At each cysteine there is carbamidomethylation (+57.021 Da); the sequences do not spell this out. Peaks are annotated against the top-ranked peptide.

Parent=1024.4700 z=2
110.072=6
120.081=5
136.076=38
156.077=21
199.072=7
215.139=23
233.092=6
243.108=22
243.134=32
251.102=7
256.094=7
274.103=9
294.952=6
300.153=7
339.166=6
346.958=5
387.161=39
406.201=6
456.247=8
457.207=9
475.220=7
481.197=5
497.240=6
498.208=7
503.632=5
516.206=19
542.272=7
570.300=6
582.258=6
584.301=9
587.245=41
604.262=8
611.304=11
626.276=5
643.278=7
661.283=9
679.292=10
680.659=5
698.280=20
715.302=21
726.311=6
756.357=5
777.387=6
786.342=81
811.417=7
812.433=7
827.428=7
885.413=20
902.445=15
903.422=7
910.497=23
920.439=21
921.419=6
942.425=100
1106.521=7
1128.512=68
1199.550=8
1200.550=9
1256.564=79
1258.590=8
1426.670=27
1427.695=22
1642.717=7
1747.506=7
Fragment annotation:
- 156.08: y1
- 243.11: y2
- 387.16: y4
- 516.21: y5
- 587.25: y6
- 715.30: y7
- 786.34: y8
- 885.41: y9
- 942.43: y10
- 1128.51: y11
- 1199.55: y12
- 1256.56: y13
- 1426.67: y15
- 903.42: y18^2
- 243.13: b2
- 406.20: b3
- 679.29: b6
- 920.44: b9
- 1106.52: b10
- 698.28: y7-NH3
- 475.22: b4-H2O
- 604.26: b5-H2O
- 661.28: b6-H2O
- 215.14: a2
- 233.09: internal YS-H2O
- 251.10: internal YS
- 256.09: internal SEG-H2O
- 274.10: internal SEG
- 110.07: imm H
- 136.08: imm Y
- 1200.55: y12 M+1
Sequence: ELYSEGLGAWGVAQAEGSSH 99%
Calculated monoisotopic mass: 2046.9283 Da | Precursor error: -1.4 ppm | Share of listed intensity explained: 75% | Observed mass: 2046.925 Da

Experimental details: The sample was sourced from Homo sapiens. Fragmentation | HCD.